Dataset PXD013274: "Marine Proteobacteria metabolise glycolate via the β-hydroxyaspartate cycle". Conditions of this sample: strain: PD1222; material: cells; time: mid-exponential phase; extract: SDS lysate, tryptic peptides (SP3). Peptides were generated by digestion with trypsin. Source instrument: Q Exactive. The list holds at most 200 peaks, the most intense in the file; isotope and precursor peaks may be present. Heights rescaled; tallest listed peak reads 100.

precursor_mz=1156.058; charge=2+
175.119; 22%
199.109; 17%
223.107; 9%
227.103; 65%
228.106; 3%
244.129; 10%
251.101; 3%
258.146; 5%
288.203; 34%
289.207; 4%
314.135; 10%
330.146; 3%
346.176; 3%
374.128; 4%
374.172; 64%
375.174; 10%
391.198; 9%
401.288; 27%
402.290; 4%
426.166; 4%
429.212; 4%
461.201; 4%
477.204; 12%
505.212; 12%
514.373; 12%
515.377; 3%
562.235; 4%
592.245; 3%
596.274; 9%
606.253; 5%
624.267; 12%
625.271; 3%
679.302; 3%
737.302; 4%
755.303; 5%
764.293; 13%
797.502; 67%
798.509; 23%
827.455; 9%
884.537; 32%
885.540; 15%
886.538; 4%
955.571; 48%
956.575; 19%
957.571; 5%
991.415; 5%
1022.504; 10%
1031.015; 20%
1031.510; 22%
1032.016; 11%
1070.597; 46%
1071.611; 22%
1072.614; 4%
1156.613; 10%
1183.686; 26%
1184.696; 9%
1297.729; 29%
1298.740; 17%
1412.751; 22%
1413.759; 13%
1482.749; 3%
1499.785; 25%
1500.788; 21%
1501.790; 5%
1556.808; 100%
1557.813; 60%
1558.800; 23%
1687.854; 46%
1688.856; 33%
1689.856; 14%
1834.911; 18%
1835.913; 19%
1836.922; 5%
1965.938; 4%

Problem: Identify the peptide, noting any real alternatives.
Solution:
1. YSPEFMGSDNLDASPWLILR: secure

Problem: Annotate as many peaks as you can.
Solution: y1 175.119, y2 288.203, y3 401.288, y4 514.373, y6 797.502, y7 884.537, y8 955.571, y9 1070.597, y10 1183.686, y11 1297.729, y12 1412.751, y13 1499.785, y14 1556.808, y15 1687.854, y16 1834.911, y18²⁺ 1031.015, b2 251.101, b4 477.204, b5 624.267, b6 755.303, y13-NH3 1482.749, y18-NH3²⁺ 1022.504, b3-H2O 330.146, b5-H2O 606.253, b6-H2O 737.302, a2 223.107, a5 596.274, int. PE-CO 199.109, int. PE 227.103, int. SPE 314.135, int. PEF 374.172, int. SPEF 461.201, int. PEFM 505.212, int. PEFMG 562.235, int. PE 13C 228.106, y2 13C 289.207, int. PEF 13C 375.174, y3 13C 402.290, y4 13C 515.377, b5 13C 625.271, y6 13C 798.509, y7 13C 885.540, y7 13C2 886.538, y8 13C 956.575, y8 13C2 957.571, y18²⁺ 13C 1031.510, y18²⁺ 13C2 1032.016, y10 13C 1184.696, y11 13C 1298.740, y12 13C 1413.759, y13 13C 1500.788, y13 13C2 1501.790, y14 13C 1557.813, y15 13C 1688.856, y15 13C2 1689.856, y16 13C 1835.913, y16 13C2 1836.922

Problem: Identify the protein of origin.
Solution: MltA-interacting MipA family protein (Pden_1748, A1B2V1), residues 38 to 57.

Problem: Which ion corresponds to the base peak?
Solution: The signal at m/z 1556.808 corresponds to y14, namely the last 14 residues (GSDNLDASPWLILR), charge 1+.

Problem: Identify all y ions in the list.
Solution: y1, y2, y3, y4, y6, y7, y8, y9, y10, y11, y12, y13, y14, y15, y16 and y18.